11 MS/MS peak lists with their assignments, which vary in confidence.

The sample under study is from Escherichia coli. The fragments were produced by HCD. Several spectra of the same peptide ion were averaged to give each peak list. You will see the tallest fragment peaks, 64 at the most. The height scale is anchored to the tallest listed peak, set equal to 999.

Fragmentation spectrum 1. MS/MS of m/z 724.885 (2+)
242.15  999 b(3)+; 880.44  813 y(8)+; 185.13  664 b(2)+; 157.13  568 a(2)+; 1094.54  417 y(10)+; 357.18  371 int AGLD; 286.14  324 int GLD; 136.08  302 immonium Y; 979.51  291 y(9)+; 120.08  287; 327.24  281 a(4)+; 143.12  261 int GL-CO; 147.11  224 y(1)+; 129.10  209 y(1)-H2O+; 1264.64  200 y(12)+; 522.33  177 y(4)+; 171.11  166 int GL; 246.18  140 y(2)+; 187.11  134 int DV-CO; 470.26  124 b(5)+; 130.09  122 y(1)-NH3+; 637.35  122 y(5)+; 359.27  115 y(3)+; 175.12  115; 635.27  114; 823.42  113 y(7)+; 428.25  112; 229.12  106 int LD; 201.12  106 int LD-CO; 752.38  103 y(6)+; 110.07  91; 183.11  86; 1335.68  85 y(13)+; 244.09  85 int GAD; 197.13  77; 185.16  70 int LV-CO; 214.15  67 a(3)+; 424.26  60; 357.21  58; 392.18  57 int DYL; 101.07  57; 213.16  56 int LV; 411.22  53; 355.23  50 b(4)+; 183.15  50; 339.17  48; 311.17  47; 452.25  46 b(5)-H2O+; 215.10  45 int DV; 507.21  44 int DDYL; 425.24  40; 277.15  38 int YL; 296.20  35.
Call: IAGLDVGADDYLVK [99%]

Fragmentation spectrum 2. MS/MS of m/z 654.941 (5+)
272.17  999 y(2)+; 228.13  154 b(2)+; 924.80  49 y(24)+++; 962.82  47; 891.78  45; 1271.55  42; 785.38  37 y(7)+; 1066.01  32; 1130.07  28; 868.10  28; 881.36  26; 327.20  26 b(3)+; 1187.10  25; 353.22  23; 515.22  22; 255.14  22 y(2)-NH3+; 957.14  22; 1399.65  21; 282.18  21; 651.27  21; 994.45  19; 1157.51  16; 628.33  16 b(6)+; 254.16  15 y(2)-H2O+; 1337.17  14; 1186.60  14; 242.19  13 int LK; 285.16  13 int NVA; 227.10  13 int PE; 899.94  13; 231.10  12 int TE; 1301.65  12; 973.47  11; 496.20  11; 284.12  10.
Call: INVATELKNAFSQALKNYLTEHPEATDPR [60%]

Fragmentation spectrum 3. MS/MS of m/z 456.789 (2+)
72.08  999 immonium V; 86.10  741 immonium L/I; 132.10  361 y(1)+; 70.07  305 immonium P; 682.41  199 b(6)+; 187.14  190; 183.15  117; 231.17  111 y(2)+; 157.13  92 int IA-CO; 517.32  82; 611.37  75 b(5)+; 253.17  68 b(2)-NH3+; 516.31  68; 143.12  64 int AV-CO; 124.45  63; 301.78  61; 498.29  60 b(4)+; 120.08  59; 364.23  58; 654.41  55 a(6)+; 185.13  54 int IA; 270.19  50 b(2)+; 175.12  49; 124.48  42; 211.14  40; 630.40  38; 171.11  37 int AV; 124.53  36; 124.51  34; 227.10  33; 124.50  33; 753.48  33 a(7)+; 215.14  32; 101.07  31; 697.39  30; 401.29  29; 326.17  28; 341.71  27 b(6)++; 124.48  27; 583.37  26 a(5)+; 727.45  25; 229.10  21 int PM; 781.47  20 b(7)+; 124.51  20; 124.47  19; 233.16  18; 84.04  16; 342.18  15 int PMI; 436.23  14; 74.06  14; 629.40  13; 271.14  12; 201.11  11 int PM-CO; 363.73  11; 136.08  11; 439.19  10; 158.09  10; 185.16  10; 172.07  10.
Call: IRPMIAVL [99%]

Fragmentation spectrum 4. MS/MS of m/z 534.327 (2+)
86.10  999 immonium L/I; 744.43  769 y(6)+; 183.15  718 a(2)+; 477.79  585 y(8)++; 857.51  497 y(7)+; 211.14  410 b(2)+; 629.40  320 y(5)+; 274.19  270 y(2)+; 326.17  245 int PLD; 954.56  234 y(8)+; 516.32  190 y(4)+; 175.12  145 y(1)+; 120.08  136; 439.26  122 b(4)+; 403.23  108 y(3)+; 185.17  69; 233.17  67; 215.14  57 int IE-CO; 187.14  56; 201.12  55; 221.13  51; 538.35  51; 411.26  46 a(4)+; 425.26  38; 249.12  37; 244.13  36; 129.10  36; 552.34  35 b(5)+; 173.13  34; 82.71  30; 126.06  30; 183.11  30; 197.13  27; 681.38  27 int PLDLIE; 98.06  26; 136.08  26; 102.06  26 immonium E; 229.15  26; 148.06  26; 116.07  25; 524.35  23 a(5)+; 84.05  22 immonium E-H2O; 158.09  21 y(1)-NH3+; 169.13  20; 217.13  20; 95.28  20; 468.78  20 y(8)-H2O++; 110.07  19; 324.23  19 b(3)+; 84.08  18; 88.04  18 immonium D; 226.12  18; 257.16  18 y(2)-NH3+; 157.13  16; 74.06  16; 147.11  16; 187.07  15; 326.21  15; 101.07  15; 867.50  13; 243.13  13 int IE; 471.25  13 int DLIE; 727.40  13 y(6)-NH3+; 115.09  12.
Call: IPLDLIEVR [99%]

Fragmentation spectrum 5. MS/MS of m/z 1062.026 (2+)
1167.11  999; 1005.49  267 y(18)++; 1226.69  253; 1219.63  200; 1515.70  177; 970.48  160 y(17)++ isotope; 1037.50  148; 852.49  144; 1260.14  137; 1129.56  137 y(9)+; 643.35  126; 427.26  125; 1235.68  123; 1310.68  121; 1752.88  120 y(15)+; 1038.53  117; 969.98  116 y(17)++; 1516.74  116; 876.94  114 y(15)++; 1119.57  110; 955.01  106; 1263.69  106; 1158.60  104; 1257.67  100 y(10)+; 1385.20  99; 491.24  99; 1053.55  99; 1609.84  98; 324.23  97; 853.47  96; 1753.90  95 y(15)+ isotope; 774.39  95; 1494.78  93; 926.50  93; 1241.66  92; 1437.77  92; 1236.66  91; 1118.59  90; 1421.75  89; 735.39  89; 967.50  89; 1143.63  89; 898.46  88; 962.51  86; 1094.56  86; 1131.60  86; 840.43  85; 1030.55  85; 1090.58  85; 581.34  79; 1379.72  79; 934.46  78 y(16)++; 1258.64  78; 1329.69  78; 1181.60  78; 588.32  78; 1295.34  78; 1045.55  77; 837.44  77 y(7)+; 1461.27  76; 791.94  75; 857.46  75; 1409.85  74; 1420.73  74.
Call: IAADGGYAFKYENGKYDIK [90%]

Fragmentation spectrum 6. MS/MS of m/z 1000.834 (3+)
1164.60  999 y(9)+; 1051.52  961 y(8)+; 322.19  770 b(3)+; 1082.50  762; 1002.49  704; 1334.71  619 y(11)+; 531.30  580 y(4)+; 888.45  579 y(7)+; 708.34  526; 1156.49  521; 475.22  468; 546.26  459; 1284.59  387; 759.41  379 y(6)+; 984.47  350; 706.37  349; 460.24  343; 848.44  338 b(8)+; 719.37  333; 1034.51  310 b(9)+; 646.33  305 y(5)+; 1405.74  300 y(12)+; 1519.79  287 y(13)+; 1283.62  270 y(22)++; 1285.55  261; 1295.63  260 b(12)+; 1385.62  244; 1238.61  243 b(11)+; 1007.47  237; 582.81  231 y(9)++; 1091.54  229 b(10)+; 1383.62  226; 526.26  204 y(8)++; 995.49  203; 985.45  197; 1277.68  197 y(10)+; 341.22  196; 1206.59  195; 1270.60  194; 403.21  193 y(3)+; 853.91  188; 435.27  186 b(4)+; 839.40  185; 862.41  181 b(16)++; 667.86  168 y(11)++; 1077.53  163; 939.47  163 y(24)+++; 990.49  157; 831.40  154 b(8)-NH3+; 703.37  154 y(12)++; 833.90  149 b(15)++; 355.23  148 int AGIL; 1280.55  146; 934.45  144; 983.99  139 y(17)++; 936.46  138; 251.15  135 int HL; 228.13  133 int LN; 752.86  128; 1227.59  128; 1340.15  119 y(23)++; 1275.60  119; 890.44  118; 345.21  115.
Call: IAHLNGNQWGFGWNAGILYELDKNNR [99%]

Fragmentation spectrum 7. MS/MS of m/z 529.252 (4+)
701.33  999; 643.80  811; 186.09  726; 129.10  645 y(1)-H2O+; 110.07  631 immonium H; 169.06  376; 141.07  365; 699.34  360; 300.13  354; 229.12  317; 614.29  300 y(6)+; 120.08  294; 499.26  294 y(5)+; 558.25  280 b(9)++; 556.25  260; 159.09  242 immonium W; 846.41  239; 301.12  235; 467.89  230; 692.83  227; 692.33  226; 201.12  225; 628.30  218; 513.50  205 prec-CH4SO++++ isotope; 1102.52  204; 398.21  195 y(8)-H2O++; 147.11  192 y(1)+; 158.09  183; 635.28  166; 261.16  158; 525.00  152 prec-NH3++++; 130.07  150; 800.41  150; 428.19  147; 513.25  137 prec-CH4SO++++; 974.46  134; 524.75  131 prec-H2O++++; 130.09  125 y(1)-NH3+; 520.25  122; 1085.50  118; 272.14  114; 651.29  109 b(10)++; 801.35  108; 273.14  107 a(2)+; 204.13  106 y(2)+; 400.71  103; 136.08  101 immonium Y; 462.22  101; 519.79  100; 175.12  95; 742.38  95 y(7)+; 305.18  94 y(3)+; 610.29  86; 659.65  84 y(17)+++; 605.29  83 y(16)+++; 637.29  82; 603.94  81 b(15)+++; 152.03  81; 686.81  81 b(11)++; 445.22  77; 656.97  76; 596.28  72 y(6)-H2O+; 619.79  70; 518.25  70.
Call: HYGRPM(ox)DIEWAKDGHTGK [99%]

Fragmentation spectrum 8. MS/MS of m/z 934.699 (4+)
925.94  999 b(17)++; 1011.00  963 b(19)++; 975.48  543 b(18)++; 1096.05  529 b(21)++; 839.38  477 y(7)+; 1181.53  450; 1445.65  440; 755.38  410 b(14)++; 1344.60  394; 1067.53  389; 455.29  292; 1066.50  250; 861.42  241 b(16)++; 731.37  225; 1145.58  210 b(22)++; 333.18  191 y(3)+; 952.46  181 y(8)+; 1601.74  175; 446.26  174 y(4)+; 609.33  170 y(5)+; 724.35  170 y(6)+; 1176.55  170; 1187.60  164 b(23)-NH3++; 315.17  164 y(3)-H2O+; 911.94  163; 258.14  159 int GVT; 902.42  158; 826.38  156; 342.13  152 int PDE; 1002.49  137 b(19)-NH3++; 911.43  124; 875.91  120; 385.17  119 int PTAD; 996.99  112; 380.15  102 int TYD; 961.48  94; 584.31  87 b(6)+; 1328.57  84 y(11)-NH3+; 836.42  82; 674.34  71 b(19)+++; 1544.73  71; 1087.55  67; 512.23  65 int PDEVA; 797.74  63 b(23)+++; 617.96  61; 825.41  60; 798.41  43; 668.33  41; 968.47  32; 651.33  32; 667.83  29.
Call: KAPTADLEDDRPSLPDEVALGVTYDN(deam)IDDYLEGK [90%]

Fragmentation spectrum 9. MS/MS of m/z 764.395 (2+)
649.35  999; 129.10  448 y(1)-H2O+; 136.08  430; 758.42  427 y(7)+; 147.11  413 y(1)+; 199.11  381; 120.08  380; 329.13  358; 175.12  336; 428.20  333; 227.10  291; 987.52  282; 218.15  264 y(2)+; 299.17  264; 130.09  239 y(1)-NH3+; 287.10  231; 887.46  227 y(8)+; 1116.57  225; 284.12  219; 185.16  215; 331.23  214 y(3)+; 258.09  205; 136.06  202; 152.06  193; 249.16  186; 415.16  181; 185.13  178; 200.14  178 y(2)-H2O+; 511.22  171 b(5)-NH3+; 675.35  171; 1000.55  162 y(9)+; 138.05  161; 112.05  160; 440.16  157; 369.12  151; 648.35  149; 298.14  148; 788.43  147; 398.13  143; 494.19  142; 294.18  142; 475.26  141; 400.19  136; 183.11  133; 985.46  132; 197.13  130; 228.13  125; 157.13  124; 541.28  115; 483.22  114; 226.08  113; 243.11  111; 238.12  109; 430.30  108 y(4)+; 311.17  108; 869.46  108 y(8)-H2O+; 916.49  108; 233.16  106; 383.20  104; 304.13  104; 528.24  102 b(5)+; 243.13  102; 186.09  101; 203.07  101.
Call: IN(deam)GNQIEPC(cam)AVLAK [60%]; INGN(deam)QIEPC(cam)AVLAK [35%]

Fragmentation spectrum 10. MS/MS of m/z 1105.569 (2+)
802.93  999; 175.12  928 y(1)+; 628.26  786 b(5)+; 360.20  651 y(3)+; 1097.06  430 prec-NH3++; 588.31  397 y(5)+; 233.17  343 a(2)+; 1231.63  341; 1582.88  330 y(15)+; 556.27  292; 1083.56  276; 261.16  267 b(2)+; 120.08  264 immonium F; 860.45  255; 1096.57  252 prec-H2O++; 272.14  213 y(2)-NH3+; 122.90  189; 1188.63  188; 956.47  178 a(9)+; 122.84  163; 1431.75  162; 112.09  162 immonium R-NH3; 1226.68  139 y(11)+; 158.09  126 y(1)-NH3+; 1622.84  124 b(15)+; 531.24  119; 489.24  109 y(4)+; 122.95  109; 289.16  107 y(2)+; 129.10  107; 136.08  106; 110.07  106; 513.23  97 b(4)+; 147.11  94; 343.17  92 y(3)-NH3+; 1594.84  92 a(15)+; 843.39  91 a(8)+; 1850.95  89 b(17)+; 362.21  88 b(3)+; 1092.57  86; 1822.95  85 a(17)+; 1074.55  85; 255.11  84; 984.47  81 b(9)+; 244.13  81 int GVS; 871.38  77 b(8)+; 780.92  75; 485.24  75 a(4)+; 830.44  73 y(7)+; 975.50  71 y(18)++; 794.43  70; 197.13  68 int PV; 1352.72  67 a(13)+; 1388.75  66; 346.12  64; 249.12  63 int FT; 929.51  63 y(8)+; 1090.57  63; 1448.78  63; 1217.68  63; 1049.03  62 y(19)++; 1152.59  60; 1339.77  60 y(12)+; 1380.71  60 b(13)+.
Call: IFTEDGVSIPVTVIEVEANR with a sodium ion in place of a proton (+21.982 Da); the site is not settled [99%]

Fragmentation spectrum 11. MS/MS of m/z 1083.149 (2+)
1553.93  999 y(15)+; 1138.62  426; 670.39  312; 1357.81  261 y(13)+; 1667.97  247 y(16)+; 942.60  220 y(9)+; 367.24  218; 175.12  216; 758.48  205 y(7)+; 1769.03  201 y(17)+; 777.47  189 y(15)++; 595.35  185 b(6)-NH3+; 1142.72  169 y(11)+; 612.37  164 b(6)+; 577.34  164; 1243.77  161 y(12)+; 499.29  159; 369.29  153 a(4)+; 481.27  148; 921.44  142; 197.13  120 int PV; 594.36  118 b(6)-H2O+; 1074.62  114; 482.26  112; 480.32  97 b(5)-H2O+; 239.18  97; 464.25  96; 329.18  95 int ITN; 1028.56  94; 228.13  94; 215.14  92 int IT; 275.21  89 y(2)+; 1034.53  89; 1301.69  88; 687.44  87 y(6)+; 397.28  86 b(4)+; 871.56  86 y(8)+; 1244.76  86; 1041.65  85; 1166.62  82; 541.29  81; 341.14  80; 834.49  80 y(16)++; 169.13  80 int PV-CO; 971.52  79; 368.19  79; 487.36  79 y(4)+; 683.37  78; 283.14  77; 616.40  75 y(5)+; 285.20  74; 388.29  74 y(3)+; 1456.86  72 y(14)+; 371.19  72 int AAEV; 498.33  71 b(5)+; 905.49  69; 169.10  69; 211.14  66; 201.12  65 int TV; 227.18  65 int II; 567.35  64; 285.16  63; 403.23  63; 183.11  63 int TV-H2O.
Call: IGIITNPVNTTVAIAAEVLKK [99%]